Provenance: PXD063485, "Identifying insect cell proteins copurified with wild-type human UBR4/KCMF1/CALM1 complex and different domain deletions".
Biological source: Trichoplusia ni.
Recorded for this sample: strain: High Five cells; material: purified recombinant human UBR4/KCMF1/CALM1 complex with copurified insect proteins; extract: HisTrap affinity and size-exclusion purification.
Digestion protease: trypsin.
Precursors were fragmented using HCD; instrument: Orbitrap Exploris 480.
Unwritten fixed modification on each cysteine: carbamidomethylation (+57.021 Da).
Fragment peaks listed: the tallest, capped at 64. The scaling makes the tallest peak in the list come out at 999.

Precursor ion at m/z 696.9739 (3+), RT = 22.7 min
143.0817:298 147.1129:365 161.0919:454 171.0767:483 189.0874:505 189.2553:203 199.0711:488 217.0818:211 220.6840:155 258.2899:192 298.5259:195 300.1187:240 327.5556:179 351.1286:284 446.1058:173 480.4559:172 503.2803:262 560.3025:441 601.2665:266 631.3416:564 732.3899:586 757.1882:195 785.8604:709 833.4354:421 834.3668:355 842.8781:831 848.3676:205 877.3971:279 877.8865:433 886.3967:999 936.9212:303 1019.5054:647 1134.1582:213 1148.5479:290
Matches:
1. ESTSNGNNHEGETTAGENIK, firm
Modified residues: none
Elemental formula: C81H129N27O38
Backbone bonds with an ion: 12 of 19
Protein match: Uncharacterized protein LOC113494676 isoform X1 (LOC113494676, A0A7E5VKP1)
Residues: 112-131
Taxon: Trichoplusia ni
Precursor neutral mass: 2087.900 Da
Peaks accounted for:
147.1129: y1
189.0874: a2
199.0711: b2-H2O
217.0818: b2
300.1187: b3-H2O
503.2803: y4
560.3025: y5
631.3416: y6
732.3899: y7
785.8604: y15 2+
833.4354: y8
834.3668: y16-NH3 2+
842.8781: y16 2+
877.3971: y17-H2O 2+
877.8865: y17-NH3 2+
886.3967: y17 2+
936.9212: y18 2+
1019.5054: y10
1148.5479: y11